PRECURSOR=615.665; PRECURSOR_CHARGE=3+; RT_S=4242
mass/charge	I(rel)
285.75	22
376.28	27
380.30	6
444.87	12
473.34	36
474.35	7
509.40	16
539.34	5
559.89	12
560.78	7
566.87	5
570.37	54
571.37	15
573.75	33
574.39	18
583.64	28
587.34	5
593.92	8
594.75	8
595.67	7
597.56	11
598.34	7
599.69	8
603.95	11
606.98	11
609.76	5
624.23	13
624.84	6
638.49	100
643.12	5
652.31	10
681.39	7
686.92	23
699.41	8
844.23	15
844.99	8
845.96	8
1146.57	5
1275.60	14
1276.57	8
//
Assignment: [+229.1629]-RMLEEEEEPPK[+229.1629]
Confidence in the match: firm, 99%
Calculated mass: 1843.9755 Da | Cleavages seen: 7 of 10 | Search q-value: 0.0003
Annotated peaks:
285.75 → y3²⁺
376.28 → y1
380.30 → b4²⁺
444.87 → b5²⁺
473.34 → y2
474.35 → y2 13C
509.40 → b6²⁺
570.37 → y3
571.37 → y3 13C
573.75 → b7²⁺
609.76 → prec-H2O³⁺
638.49 → b8²⁺
681.39 → y4-H2O
686.92 → b9²⁺
699.41 → y4
1146.57 → b7
1275.60 → b8
1276.57 → b8 13C

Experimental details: Sample origin: Mus musculus. Protein digestion was performed with trypsin. Mass spectrometer Orbitrap Fusion Lumos, fragmentation CID. The fragment scans are low resolution (about ±0.5 m/z).